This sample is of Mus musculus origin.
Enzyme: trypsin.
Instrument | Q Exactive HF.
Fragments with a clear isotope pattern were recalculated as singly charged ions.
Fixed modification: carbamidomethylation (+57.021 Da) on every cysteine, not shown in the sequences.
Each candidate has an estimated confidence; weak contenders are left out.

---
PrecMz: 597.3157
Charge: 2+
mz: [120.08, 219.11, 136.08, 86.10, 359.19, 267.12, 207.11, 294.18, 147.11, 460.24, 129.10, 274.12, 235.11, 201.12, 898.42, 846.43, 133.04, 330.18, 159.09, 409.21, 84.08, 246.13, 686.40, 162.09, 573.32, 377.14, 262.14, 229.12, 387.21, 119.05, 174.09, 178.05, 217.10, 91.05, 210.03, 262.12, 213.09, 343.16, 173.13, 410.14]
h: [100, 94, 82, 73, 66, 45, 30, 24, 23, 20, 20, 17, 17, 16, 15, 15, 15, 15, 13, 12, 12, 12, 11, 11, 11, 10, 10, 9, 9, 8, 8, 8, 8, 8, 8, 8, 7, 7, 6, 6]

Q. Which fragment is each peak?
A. immonium K-NH3 = 84.08, immonium L/I = 86.10, immonium F = 120.08, y1-H2O = 129.10, immonium C(cam) = 133.04, y1 = 147.11, internal-SL-CO = 173.13, internal-SL = 201.12, a2 = 207.11, internal-PD = 213.09, b2-H2O = 217.10, b2 = 235.11, internal-LC-CO = 246.13, y2 = 262.14, internal-LC = 274.12, b3-H2O = 330.18, y3 = 359.19, internal-LCI = 387.21, y4 = 460.24, y5 = 573.32, y6 = 686.40, y7 = 846.43

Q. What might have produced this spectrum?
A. FSLCILTPDK [99%]

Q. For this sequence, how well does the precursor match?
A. +0.5 ppm, based on a calculated m/z of 597.3154.

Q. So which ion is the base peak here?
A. m/z 120.08 represents immonium F, namely the immonium ion of phenylalanine.

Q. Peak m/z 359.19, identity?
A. What appears at m/z 359.19 is y3, namely the last 3 residues (PDK), charge 1+.

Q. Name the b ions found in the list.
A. b2.